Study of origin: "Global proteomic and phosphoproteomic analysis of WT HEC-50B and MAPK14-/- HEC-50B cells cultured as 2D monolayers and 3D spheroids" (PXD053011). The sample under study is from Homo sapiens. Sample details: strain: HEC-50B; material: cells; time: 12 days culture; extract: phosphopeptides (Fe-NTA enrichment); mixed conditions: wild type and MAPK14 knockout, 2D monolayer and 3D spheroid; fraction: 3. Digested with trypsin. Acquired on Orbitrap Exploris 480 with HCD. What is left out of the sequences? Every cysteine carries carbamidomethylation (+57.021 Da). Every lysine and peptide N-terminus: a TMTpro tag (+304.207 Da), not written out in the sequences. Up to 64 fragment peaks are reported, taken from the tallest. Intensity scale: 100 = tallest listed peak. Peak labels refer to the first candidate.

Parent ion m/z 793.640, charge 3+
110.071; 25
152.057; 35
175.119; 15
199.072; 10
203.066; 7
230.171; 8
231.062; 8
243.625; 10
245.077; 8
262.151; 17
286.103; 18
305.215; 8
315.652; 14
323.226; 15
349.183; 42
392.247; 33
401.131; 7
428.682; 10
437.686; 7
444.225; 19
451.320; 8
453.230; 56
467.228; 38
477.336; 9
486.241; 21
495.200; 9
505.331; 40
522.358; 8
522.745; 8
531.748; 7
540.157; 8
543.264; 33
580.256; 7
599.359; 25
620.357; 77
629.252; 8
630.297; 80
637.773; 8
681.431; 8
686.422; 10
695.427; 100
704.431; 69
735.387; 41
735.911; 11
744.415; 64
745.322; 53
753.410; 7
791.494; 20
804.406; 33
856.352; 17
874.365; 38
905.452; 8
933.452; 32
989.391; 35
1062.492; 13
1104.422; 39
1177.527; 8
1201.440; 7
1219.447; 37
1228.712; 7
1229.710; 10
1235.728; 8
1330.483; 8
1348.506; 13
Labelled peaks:
y1	175.119
y2	262.151
y3	349.183
y4	486.241
y4²⁺	243.625
y5	543.264
y6	630.297
y6²⁺	315.652
y7	745.322
y8	874.365
y8²⁺	437.686
y9	989.391
y9²⁺	495.200
y10	1104.422
y11	1219.447
b1	392.247
b2	505.331
b3	620.357
b4	735.387
y8-H2O	856.352
y8-H2O²⁺	428.682
y11-H2O	1201.440
y12-H2O	1330.483
b5-H3PO4	804.406
b6-H3PO4	933.452
b7-H3PO4	1062.492
b8-H3PO4	1177.527
a2	477.336
DS internal	203.066
DD internal	231.062
ED internal	245.077
imm H	110.071
intact tag	305.215
Best candidate: SLDDS(+79.97)EEDDDEDSGHSSR [99%]
Modifications: phosphorylation on S5 | Monoisotopic mass: 2377.8992 Da | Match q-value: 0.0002 | Protein: Polycystin-2 (PKD2, Q13563) | Measured neutral mass: 2377.898 Da | Order not shown by the fragments: S5-E7